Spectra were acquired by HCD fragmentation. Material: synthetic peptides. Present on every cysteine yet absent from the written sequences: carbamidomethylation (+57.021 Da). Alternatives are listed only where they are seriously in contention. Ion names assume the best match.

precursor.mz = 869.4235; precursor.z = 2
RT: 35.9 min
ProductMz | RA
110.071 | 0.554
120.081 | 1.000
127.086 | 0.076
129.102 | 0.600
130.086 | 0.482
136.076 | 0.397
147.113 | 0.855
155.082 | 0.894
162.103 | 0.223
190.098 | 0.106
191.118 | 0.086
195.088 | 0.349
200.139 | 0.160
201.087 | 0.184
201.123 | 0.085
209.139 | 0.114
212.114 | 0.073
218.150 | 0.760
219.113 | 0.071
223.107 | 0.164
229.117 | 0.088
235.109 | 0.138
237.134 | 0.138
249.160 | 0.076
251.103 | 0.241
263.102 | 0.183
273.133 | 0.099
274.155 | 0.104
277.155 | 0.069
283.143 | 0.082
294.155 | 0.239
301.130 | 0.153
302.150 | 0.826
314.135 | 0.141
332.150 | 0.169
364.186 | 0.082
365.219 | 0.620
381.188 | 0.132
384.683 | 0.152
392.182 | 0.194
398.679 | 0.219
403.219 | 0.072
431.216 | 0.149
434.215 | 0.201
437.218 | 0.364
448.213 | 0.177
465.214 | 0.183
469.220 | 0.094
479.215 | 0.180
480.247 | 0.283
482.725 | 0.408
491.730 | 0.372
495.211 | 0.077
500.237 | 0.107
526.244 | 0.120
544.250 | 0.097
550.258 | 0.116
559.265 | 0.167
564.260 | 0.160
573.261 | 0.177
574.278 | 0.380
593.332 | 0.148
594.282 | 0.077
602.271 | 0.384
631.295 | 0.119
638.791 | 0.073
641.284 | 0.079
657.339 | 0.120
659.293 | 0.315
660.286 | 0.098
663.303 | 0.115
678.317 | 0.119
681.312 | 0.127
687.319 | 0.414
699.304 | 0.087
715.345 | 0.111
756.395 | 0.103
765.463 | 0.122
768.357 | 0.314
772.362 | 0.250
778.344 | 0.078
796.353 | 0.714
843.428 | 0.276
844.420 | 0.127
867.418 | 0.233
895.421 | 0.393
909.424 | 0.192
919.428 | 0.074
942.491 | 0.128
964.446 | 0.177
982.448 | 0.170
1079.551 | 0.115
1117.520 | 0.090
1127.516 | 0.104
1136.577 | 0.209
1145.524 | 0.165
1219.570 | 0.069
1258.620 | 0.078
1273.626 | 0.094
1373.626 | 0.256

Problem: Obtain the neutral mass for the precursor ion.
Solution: Using (m/z − 1.00728) × 2, the mass is 1736.832 Da.

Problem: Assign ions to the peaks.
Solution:
y(1)	147.113
y(2)	218.150
y(3)	365.219
y(4)	480.247
y(5)	593.332
y(6)	756.395
y(7)	843.428
y(8)	942.491
y(9)	1079.551
y(10)	1136.577
y(11)	1273.626
b(2)	155.082
b(3)	302.150
b(4)	465.214
b(5)	602.271
b(6)	659.293
b(7)	796.353
b(7) 2+	398.679
b(8)	895.421
b(8) 2+	448.213
b(9)	982.448
b(9) 2+	491.730
b(10)	1145.524
b(10) 2+	573.261
b(12)	1373.626
b(12) 2+	687.319
y(1)-H2O	129.102
y(1)-NH3	130.086
y(2)-H2O	200.139
y(2)-NH3	201.123
b(6)-H2O	641.284
b(7)-H2O	778.344
b(9)-H2O	964.446
b(9)-H2O 2+	482.725
b(10)-H2O	1127.516
b(10)-H2O 2+	564.260
b(12)-H2O 2+	678.317
a(2)	127.086
a(3)	274.155
a(4)	437.218
a(5)	574.278
a(6)	631.295
a(7)	768.357
a(10)	1117.520
internal FA-CO	191.118
internal HG	195.088
internal HV-CO	209.139
internal FA	219.113
internal SY-CO	223.107
internal LD	229.117
internal DF-CO	235.109
internal HV	237.134
internal YL-CO	249.160
internal SY	251.103
internal DF	263.102
internal YH-CO	273.133
internal YL	277.155
internal GHV	294.155
internal YH	301.130
internal SYL	364.186
internal GHVS	381.188
internal YLD	392.182
internal HGHV	431.216
internal SYLD	479.215
internal YHGH	495.211
immonium H	110.071
immonium F	120.081
immonium Y	136.076

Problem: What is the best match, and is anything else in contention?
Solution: PGFYHGHVSYLDFAK - 99%

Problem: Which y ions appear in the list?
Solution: y1, y2, y3, y4, y5, y6, y7, y8, y9, y10 and y11.

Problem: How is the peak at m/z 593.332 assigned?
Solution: You are looking at y(5) at m/z 593.332, which corresponds to the last 5 residues (LDFAK), charge 1+.